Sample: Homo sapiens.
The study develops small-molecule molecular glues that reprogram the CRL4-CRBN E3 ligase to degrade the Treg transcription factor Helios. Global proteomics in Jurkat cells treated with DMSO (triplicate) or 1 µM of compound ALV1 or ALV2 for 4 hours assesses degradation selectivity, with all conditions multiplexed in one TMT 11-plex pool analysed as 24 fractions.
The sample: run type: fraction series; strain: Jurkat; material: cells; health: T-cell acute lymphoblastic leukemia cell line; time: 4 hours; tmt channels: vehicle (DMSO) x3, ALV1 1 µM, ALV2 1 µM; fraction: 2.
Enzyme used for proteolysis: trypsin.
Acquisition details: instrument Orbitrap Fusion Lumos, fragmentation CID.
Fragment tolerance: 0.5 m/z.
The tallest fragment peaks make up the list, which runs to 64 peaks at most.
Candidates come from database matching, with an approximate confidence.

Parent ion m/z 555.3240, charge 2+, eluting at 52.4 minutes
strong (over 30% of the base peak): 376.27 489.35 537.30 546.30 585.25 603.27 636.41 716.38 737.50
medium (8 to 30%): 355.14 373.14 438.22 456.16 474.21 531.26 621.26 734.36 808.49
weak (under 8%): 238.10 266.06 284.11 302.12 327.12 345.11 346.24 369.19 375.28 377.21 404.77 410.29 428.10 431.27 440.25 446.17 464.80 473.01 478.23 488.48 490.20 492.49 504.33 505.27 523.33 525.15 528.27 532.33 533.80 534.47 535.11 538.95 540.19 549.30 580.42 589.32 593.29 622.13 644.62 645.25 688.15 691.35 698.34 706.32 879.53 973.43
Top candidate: ETAATFLK(+229.16)
How sure: secure, 99%
Modifications: a TMT 6/10/11-plex tag on K8 | Formula: C48[13C]4H85N10[15N]O15 | Theoretical neutral mass: 1108.6331 Da | Precursor error: +0.3 ppm | Explained intensity: 75% | Cleavages seen: 6 of 7 | Precursor neutral mass: 1108.633 Da
Identified fragments:
376.27 → y1
489.35 → y2
636.41 → y3
737.50 → y4
369.19 → y4²⁺
808.49 → y5
404.77 → y5²⁺
879.53 → y6
440.25 → y6²⁺
302.12 → b3
373.14 → b4
474.21 → b5
621.26 → b6
734.36 → b7
284.11 → b3-H2O
355.14 → b4-H2O
456.16 → b5-H2O
603.27 → b6-H2O
716.38 → b7-H2O
593.29 → a6
706.32 → a7
546.30 → p-H2O²⁺
377.21 → y1+i
490.20 → y2+i
622.13 → b6+i